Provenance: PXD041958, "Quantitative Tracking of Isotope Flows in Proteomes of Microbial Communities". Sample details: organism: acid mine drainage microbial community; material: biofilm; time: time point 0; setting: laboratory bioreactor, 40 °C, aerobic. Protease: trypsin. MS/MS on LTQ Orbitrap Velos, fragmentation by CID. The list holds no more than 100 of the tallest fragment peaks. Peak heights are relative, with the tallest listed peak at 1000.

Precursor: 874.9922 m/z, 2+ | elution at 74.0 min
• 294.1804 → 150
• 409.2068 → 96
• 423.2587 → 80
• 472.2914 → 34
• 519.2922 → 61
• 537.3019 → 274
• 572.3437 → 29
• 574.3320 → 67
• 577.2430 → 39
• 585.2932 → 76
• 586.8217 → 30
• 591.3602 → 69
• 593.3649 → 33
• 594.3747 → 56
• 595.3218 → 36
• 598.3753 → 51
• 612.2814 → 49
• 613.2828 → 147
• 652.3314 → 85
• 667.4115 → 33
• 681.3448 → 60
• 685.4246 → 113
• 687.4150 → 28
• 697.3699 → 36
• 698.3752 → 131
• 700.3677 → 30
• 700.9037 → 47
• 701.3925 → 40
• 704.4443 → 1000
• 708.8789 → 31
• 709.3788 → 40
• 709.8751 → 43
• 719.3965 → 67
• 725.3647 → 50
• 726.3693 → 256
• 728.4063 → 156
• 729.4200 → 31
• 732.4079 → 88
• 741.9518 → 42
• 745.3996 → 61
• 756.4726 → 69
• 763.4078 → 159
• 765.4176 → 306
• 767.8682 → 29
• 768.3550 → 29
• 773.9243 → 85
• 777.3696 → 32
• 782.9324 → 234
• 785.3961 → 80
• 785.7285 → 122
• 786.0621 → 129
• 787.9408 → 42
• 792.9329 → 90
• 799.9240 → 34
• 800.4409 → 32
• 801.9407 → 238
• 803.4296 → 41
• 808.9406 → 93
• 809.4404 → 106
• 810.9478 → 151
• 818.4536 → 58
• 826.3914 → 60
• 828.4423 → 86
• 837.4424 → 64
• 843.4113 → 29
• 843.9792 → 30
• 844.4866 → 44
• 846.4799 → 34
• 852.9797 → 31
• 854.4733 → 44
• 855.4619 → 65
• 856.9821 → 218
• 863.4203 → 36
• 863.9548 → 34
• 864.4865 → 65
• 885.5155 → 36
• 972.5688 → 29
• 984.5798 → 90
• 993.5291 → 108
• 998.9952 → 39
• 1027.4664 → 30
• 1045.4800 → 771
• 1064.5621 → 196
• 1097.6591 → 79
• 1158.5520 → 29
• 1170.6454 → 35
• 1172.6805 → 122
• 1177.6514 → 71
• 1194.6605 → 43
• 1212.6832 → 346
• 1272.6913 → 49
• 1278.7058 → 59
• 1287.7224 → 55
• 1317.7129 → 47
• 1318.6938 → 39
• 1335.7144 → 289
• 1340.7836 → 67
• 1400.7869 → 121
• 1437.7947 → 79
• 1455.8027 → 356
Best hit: IATKGTLAEVLDKDFK [0.99]
Elemental formula: C79H133N19O25 | Mass error: -1.2 ppm | Explained intensity: 43% | Cleavages seen: 15 of 15 | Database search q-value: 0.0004 | Neutral mass: 1747.970 Da
Labelled peaks: 294.1804 = y2, 409.2068 = y3, 519.2922 = y4-H2O, 537.3019 = y4, 572.3437 = b6, 652.3314 = y5, 667.4115 = b7-H2O, 685.4246 = b7, 719.3965 = b14-H2O++, 728.4063 = b14++, 732.4079 = y13++, 756.4726 = b8, 765.4176 = y6, 773.9243 = y14-H2O++, 782.9324 = y14++, 792.9329 = b15-H2O++, 801.9407 = b15++, 809.4404 = y15-H2O++, 818.4536 = y15++, 846.4799 = y7-H2O, 864.4865 = y7, 885.5155 = b9, 984.5798 = b10, 993.5291 = y8, 1064.5621 = y9, 1097.6591 = b11, 1177.6514 = y10, 1194.6605 = b12-H2O, 1212.6832 = b12, 1278.7058 = y11, 1317.7129 = y12-H2O, 1318.6938 = y12-NH3, 1335.7144 = y12, 1340.7836 = b13, 1437.7947 = b14-H2O, 1455.8027 = b14